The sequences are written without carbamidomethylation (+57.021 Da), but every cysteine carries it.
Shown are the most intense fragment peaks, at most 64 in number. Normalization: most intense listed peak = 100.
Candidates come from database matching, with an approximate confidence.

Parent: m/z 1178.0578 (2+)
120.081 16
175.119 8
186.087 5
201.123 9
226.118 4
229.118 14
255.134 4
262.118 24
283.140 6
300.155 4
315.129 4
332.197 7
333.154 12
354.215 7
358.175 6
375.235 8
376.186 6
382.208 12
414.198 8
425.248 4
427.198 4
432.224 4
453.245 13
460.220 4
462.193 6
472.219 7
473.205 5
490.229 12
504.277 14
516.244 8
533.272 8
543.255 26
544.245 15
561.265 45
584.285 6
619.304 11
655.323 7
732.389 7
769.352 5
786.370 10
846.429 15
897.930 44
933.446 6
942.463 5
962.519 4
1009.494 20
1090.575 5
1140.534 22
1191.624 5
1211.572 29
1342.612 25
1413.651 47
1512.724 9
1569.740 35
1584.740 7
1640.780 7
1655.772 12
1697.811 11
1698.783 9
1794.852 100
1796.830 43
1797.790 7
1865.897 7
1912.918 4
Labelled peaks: y1 +R 175.119, y3 +SI 375.235, y4 +E 504.277, y5 +D 619.304, y6 +L 732.389, y7 +N 846.429, y8 +Y 1009.494, y9 +M 1140.534, y10 +A 1211.572, y11 +M 1342.612, y12 +A 1413.651, y13 +V 1512.724, y14 +G 1569.740, y15 +A 1640.780, y16 +G 1697.811, y17 +P 1794.852, y17++ 897.930, y18 +A 1865.897, y18++ 933.446, b2 +EV 229.118, b3 +F 376.186, b4 +N 490.229, b5 +A 561.265, b8 +PGA 786.370, b10 +GV 942.463, b3-H2O 358.175, b4-H2O 472.219, b4-NH3 473.205, b5-H2O 543.255, b5-NH3 544.245, b8-NH3 769.352, a2 201.123, a5 533.272, internal NA 186.087, internal APG 226.118, internal FN 262.118, internal NAP 283.140, internal FNA 333.154, internal PGAGV 382.208, internal VFNA 432.224, internal PGAGVA 453.245, imm. F 120.081
Peptide call: EVFNAPGAGVAMAMYNLDESIR - 99%
Mods: none
Precursor mass error: -1.0 ppm
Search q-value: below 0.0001
Observed mass: 2354.101 Da

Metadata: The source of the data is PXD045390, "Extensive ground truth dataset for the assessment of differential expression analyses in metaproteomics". Enzymatic digestion was performed using trypsin. MS2 spectra: HCD, acquired on Orbitrap Exploris 480.